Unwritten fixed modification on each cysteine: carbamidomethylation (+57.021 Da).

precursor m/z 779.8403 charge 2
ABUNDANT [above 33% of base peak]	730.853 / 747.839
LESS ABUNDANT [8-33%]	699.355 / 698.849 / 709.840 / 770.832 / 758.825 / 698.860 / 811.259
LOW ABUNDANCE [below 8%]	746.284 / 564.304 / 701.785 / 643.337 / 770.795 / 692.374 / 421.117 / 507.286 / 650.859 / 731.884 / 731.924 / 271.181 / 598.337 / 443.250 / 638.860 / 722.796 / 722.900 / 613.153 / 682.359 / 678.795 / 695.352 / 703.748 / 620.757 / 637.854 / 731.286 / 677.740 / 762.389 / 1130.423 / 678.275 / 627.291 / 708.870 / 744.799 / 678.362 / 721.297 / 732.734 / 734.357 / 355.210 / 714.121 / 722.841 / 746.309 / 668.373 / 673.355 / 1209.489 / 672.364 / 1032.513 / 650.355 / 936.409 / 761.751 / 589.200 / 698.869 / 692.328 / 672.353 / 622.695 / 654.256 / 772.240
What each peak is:
y5 672.36
y7 936.41
y10++ 701.79
y3-CH4SO 355.21
p-H3PO4++ 730.85
p-CH4SO++ 747.84
p-H2O++ 770.83
Top candidate: RRET[+79.9663]PS[+79.9663]PRPM[+15.9949]R 90%
Modifications: phosphorylation on T4, phosphorylation on S6 and oxidation on M10
Protein: Serine/arginine repetitive matrix protein 2 (SRRM2, Q9UQ35)
Precursor neutral mass: 1557.666 Da
Order taken from the database: R2-T4, P5-S6, P7-R11

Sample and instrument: Species sampled: Homo sapiens. Recorded for this sample: strain: HEK293T; material: cell lysate; extract: TiO2 phosphopeptide enrichment. Protease used: trypsin.